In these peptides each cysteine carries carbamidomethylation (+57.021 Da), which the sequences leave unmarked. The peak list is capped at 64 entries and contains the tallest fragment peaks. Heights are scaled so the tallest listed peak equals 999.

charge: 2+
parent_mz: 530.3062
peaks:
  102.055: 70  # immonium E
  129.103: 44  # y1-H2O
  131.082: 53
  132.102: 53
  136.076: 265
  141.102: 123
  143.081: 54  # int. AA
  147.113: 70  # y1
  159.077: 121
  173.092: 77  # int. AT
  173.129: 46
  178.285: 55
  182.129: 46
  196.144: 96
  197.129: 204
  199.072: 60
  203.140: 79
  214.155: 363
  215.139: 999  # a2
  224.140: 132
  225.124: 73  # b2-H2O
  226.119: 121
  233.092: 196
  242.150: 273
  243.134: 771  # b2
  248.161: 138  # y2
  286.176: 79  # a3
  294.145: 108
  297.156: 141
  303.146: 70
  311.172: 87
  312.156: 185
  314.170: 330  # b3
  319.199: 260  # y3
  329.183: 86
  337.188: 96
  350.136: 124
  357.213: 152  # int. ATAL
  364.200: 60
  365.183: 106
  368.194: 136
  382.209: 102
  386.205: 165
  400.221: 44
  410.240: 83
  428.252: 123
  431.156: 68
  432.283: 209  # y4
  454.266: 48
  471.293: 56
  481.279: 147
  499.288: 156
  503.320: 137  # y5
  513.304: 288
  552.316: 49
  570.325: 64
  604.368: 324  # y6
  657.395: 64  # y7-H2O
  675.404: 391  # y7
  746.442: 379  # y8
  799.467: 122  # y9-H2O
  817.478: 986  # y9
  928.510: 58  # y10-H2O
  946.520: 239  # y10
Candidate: LEAAATALATK
Assignment confidence: 0.99
Elemental formula: C46H82N12O16 | Intensity explained: 55% | Bond coverage: 10 of 10 | Protein's organism: Mus musculus | Residues whose order the peaks leave open: none

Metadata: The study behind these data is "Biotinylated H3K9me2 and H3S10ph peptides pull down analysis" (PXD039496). Organism of origin: Mus musculus. Recorded for this sample: strain: EGFP-SSC cell line; material: spermatogonial stem cell lysate; treatment: H3K9me2 peptide bait; time: 48 h differentiation co-culture; extract: biotin-streptavidin peptide pull-down, on-bead digest. The peptides come from proteins digested with trypsin. The peptides were measured on Orbitrap Fusion Lumos. Fragment m/z values are singly charged equivalents where a charge could be assigned, and as recorded otherwise.